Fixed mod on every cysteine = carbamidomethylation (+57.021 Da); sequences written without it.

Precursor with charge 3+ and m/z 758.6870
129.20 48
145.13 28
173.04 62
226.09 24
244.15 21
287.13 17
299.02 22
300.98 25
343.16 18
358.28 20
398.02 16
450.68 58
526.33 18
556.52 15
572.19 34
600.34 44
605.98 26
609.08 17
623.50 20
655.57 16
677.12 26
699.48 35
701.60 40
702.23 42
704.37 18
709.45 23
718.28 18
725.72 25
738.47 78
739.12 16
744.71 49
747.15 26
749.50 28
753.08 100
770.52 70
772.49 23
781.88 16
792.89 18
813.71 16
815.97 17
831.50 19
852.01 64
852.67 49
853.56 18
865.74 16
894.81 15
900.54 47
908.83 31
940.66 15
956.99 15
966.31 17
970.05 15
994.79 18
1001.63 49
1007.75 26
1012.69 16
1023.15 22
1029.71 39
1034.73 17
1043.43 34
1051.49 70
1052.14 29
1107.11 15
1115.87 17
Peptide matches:
  [Carbamyl]-EGNDLYHEMIESNVNKNPK: 0.85
Molecular formula: C95H148N28O35S
Calculated monoisotopic mass: 2273.0383 Da
Precursor error: +0.4 ppm
Explained intensity: 49%
Organism: Methylorubrum extorquens
Measured neutral mass: 2273.039 Da
Order not shown by the fragments: M9-I10, P18-K19
Labelled peaks:
- parent-H2O 3+, 753.08
- y13 2+, 770.52
- y18 2+, 1051.49
- y14 2+, 852.01
- b1, 173.04
- b8, 1001.63
- y1-H2O, 129.20
- y8, 900.54
- y5, 600.34
- y12 2+, 702.23
- y9, 1029.71
- y6, 699.48
- b5 or y10 2+, 572.19
- y15 2+, 908.83
- a1, 145.13
- y5 2+, 300.98
- y17 2+, 1023.15
- y2, 244.15
- y3, 358.28
- b10 2+, 623.50
- b6-NH3, 718.28
- y16 2+, 966.31
- y7, 813.71
- b15 2+, 894.81

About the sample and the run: The sample was obtained from Methylorubrum extorquens PA1. Peptides were produced with trypsin as the protease. The peptide ions were fragmented by HCD; the mass spectrometer was Orbitrap Fusion. Fragment m/z values are accurate only to about 0.5.